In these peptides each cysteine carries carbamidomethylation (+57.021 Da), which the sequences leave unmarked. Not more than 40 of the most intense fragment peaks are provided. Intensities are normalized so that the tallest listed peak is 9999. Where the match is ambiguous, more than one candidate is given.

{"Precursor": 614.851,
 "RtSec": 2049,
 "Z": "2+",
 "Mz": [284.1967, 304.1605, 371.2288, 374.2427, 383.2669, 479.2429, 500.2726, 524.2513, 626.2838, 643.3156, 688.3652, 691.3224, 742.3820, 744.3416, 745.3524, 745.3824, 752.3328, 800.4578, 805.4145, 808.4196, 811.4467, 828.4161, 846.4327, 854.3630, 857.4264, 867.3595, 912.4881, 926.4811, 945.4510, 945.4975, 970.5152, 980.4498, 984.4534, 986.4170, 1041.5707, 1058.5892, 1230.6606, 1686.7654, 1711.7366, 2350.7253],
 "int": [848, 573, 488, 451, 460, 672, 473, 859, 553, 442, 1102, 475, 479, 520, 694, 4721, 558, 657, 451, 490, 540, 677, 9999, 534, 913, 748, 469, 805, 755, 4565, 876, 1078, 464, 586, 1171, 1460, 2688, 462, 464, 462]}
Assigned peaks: {"y(4)": 374.24, "y(7)": 688.37, "y(8)": 745.38, "y(9)": 846.43, "y(10)": 945.50, "y(11)": 1058.59, "b(3)": 284.20, "b(4)": 383.27, "b(10)": 912.49, "y(9)-18": 828.42, "y(11)-17": 1041.57, "int(IVTG)": 371.23}
Putative peptide: VAIVTGANEGIGK (confidence 99%)
Calculated mass: 1227.6823 Da; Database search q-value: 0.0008; Neutral mass: 1227.687 Da

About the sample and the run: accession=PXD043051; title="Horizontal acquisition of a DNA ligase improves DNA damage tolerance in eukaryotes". Sample from Adineta vaga. Conditions of this sample: material: whole animal soluble protein extract. The proteins underwent trypsin digestion. Measured on timsTOF Pro.